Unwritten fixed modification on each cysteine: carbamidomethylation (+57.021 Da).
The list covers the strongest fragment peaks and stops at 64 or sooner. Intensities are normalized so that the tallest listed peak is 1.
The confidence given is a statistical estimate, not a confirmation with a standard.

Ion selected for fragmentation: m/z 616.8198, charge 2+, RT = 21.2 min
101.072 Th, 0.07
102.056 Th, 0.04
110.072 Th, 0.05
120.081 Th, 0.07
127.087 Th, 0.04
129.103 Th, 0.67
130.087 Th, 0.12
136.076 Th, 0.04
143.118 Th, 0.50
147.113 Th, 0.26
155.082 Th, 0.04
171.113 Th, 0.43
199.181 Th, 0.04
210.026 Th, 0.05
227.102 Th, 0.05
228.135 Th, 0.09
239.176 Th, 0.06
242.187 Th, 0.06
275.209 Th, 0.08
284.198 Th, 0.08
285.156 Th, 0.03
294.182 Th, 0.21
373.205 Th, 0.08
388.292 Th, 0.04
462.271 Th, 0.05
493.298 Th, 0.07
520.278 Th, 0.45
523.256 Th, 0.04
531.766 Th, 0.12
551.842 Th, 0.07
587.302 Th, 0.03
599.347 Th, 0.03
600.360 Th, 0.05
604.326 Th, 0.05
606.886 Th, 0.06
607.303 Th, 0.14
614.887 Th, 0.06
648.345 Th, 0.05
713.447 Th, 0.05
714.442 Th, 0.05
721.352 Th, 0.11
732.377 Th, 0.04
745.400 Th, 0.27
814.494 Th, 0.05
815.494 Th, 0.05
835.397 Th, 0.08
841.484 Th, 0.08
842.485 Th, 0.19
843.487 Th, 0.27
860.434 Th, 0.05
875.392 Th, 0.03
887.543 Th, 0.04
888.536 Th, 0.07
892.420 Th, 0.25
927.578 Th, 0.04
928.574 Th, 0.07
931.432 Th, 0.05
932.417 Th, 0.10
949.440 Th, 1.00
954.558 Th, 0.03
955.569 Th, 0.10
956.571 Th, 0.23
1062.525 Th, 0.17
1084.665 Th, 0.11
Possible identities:
1. GLLGGNNSPEFK - high
Modifications: none
Calculated mass: 1231.6197 Da
Explained intensity: 61%
Bonds covered: 8 of 11
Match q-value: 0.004
Source protein: Sperm equatorial segment protein 1 (Spesp1, Q9D5A0)
Organism: Mus musculus
Precursor neutral mass: 1231.625 Da
Peptide ends: one end was not made by the enzyme
Order not fixed by the main ion series: G1-L2, N7-S8, P9-E10
Marked peaks:
| m/z | ion |
|---|---|
| 949.44 | y9 |
| 129.10 | y1-H2O |
| 143.12 | a2 |
| 520.28 | y4 |
| 171.11 | b2 |
| 147.11 | y1 |
| 892.42 | y8 |
| 294.18 | y2 |
| 1062.53 | y10 |
| 130.09 | y1-NH3 |
| 531.77 | y10++ |
| 721.35 | y6 |
| 932.42 | y9-NH3 |
| 228.14 | internal-LGG |
| 284.20 | b3 |
| 835.40 | y7 |
| 120.08 | F immonium |
| 227.10 | internal-PE |
| 931.43 | y9-H2O |
| 523.26 | y10-NH3++ |
| 102.06 | E immonium |
| 875.39 | y8-NH3 |

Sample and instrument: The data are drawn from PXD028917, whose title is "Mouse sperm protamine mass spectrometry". Taxonomy: Mus musculus. The sample: material: sperm; extract: acid-extracted protein, gel band of protamine 1 and 2. The enzyme used for digestion was trypsin. The measurements were made on Q Exactive.